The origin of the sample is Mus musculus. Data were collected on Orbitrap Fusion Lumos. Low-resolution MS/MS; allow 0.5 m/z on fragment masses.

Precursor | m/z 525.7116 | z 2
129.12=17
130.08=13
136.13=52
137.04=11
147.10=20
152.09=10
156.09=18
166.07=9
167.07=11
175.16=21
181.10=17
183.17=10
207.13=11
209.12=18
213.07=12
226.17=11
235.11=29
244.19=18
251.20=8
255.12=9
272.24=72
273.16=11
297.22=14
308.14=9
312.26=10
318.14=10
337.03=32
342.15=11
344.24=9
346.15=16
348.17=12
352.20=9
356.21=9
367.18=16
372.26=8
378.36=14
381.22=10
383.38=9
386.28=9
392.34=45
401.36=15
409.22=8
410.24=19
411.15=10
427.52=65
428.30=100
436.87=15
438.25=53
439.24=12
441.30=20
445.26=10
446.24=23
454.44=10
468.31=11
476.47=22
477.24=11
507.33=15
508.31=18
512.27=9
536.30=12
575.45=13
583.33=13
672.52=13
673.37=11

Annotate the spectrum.
| m/z | ion |
|---|---|
| 175.16 | y1+ +R |
| 272.24 | y2+ +P |
| 536.30 | y4+ +PS(+79.97) |
| 438.25 | y4-H3PO4+ |
| 427.52 | y7-H3PO4++ |
| 183.17 | b2-H3PO4+ |
| 337.03 | y5++ or y6-H3PO4++ |

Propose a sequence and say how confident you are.
VT(+79.97)PHPS(+79.97)PR
Confidence: secure, 99%

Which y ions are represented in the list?
y1, y2 and y4.

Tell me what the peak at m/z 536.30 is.
The ion at m/z 536.30 is y4+, corresponding to the last 4 residues (PSPR), charge 1+.

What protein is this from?
Serine/threonine-protein kinase BRSK2 (Brsk2, Q69Z98), residues 431 to 438.